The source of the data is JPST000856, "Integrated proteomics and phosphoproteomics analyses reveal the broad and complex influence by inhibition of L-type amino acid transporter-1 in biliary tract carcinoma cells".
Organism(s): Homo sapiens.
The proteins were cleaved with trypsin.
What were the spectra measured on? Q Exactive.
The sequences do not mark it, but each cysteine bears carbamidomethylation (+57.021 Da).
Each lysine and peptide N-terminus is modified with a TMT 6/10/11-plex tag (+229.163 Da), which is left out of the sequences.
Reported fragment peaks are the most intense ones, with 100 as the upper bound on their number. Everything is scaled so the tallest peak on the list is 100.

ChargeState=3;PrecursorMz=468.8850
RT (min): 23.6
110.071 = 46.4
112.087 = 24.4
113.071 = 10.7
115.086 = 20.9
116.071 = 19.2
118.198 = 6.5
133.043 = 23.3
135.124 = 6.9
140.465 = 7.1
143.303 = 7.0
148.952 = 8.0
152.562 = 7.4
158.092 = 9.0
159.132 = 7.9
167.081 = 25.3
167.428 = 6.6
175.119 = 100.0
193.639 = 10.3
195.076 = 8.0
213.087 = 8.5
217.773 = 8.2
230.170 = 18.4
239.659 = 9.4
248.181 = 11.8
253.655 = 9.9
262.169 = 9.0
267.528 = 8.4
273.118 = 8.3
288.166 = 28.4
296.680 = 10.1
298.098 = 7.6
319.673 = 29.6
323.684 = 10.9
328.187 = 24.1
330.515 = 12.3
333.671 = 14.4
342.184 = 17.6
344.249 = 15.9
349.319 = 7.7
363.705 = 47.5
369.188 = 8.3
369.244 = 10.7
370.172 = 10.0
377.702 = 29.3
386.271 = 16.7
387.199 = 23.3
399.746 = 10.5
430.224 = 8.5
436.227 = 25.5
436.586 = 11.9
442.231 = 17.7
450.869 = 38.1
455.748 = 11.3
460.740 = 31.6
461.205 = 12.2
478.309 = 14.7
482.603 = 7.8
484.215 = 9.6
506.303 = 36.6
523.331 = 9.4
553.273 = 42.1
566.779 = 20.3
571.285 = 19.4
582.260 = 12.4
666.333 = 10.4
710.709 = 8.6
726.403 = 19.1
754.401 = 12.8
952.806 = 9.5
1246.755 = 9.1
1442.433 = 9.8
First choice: RHCAPS(ph)PDR (confidence 99%)
Modifications: phosphorylation on S6; Backbone bonds with an ion: 6 of 8; Source protein: RNA-binding protein 15 (RBM15, Q96T37); Protein positions: 665-673; Neutral mass: 1403.633 Da; Order not fixed by the main ion series: P5-S6, P7-D8
What each peak is: 175.119 (y(1)); 387.199 (y(3)); 386.271 (b(1)); 193.639 (b(1)²⁺); 523.331 (b(2)); 262.169 (b(2)²⁺); 342.184 (b(3)²⁺); 754.401 (b(4)); 377.702 (b(4)²⁺); 158.092 (y(1)-NH3); 273.118 (y(2)-NH3); 369.188 (y(3)-H2O); 370.172 (y(3)-NH3); 553.273 (y(5)-H3PO4); 461.205 (y(8)-H3PO4²⁺); 506.303 (b(2)-NH3); 253.655 (b(2)-NH3²⁺); 666.333 (b(3)-NH3); 333.671 (b(3)-NH3²⁺); 460.740 (b(6)-H3PO4²⁺); 566.779 (b(8)-H3PO4²⁺); 726.403 (a(4)); 436.227 (p-H3PO4³⁺); 213.087 (int(PD)); 298.098 (int(HC)); 110.071 (imm H); 112.087 (imm R-NH3); 133.043 (imm C(cam)); 230.170 (intact tag)